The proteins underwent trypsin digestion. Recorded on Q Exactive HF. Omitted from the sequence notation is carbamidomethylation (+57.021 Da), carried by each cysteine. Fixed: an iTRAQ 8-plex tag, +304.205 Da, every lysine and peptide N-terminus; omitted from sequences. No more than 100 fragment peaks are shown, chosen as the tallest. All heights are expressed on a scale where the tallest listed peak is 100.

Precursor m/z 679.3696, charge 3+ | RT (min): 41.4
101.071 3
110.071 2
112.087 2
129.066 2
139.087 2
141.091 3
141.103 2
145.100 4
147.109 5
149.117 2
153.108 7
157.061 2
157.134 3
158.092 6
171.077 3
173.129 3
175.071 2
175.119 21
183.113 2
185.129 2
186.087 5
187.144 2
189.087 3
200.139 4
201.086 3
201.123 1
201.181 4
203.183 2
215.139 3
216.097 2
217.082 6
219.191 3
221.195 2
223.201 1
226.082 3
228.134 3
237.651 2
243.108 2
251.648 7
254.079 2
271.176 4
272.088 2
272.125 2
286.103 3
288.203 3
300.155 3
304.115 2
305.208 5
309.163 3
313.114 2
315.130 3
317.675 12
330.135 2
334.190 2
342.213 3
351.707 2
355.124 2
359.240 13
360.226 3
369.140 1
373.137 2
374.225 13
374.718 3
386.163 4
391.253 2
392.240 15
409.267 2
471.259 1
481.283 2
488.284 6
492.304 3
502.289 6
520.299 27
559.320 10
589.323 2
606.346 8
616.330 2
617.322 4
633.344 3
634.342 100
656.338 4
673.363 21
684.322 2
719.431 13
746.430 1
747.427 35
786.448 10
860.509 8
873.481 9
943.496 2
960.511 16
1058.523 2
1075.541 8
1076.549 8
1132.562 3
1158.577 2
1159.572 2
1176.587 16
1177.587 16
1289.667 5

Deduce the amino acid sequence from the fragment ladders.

Precursor m/z 679.3696 at 3+ works out to 2035.087 Da neutral mass.

Stepping through the y ions from the C-terminus, beginning from water plus a proton (19.018):
y1 175.119: +156.101 = R
y2 288.203: +113.084 = L/I
y3 359.240: +71.037 = A
y4 488.284: +129.044 = E
y5 559.320: +71.036 = A
y6 673.363: +114.043 = N
y7 786.448: +113.085 = L/I
y8 873.481: +87.033 = S
y9 960.511: +87.030 = S
y10 1075.541: +115.030 = D
y11 1176.587: +101.046 = T
y12 1289.667: +113.080 = L/I
From the last y ion up to MH+: 746.43 = an open gap

b ladder, read from the N-terminal end, beginning with a proton (1.007):
b1 392.240: +391.233 = S with the terminal +304.21
b2 520.299: +128.059 = Q
b3 634.342: +114.043 = N
b4 747.427: +113.085 = L/I
b5 860.509: +113.082 = L/I

The matched sequence, SQNIITDSSLNAEAIR, has a theoretical mass of 2035.085 Da. Note that the steps do not separate L from I.

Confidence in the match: very strong
Peak identities: y1 175.119; y2 288.203; y3 359.240; y4 488.284; y5 559.320; y6 673.363; y7 786.448; y8 873.481; y9 960.511; y10 1075.541; y11 1176.587; y12 1289.667; b1 392.240; b2 520.299; b3 634.342; b4 747.427; b5 860.509; y1-NH3 158.092; y2-NH3 271.176; y3-NH3 342.213; y4-NH3 471.259; y6-NH3 656.338; y10-NH3 1058.523; y11-H2O 1158.577; y11-NH3 1159.572; b2-H2O 502.289; b3-H2O 616.330; b3-NH3 617.322; a2 492.304; a3 606.346; a4 719.431; SS-H2O internal 157.061; AI-CO internal 157.134; SL-CO internal 173.129; SS internal 175.071; SL-H2O internal 183.113; AI internal 185.129; NA internal 186.087; IT-CO internal 187.144; TD-CO internal 189.087; NI-CO internal 200.139; AE internal 201.086; SL internal 201.123; IT internal 215.139; TD internal 217.082; NI internal 228.134; QN internal 243.108; AEA internal 272.125; TDS-H2O internal 286.103; TDS internal 304.115; NAE internal 315.130; Q immonium 101.071; R-NH3 immonium 112.087; y10 isotope 1076.549; y11 isotope 1177.587